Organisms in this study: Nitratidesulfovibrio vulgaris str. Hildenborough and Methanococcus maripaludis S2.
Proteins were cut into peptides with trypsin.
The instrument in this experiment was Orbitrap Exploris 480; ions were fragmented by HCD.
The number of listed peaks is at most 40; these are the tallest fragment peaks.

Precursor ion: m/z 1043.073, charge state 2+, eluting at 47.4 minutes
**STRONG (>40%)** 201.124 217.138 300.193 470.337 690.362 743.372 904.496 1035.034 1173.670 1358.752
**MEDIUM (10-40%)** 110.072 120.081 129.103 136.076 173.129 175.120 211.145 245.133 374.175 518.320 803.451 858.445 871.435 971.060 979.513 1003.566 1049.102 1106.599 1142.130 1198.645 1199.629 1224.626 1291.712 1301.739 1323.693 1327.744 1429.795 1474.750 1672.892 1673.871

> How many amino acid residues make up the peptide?
The peptide has 21 residues.

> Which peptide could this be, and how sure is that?
  SIVIGGEAGQGLVTIGDMLVR	0.99

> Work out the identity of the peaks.
300.193 [b3] | 217.138 [int ML-CO] | 690.362 [y6] | 1173.670 [y11] | 904.496 [y8] | 201.124 [b2] | 1358.752 [y13] | 245.133 [int ML] | 1003.566 [y9] | 1672.892 [y17] | 1429.795 [y14] | 175.120 [y1] | 173.129 [a2] | 803.451 [y7] | 518.320 [y4] | 1301.739 [y12]